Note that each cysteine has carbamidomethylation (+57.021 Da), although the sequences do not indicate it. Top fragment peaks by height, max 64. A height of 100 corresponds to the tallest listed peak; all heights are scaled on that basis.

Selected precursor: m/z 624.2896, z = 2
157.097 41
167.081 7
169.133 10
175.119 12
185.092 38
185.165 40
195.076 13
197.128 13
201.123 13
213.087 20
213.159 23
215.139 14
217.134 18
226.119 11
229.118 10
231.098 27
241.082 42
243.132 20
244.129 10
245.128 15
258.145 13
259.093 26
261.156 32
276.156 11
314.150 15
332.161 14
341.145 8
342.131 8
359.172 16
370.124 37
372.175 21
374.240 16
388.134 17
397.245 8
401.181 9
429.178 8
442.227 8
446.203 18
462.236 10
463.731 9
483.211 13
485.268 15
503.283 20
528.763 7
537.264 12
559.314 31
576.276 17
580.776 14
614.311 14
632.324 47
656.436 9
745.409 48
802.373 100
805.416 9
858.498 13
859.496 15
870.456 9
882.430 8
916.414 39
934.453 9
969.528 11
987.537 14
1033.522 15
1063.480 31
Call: SPFNPENWEK [99%]
Precursor mass error: +2.2 ppm
Backbone bonds with an ion: 7 of 9
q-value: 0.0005
Organism: Aquifex aeolicus
Precursor neutral mass: 1246.565 Da
Order taken from the database: P5-E6, E9-K10
Ion assignments:
157.097,a2
167.081,b2-18
185.092,b2
258.145,y2-18
276.156,y2
314.150,b3-18
332.161,b3
341.145,NPE internal
359.172,PFN internal
429.178,b4-17
446.203,b4
462.236,y3
576.276,y4
580.776,y9^2
802.373,y6
916.414,y7
1063.480,y8

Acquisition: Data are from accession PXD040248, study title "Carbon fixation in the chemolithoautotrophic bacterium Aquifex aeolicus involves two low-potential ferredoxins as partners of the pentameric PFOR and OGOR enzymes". The sample comes from Aquifex aeolicus. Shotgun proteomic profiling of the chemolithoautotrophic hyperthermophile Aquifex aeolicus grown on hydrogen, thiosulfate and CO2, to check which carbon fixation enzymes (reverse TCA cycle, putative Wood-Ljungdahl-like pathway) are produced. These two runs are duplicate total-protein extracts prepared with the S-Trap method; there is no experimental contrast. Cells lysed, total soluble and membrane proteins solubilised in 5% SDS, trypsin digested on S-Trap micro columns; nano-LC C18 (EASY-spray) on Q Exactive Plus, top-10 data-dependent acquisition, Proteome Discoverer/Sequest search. Experimental condition: strain: VF5; material: cells; medium: SME mineral medium with thiosulfate under H2/CO2; time: late exponential phase; extract: total protein extract (5% SDS), S-Trap digestion. Digestion was done with trypsin. Peptides were fragmented with HCD.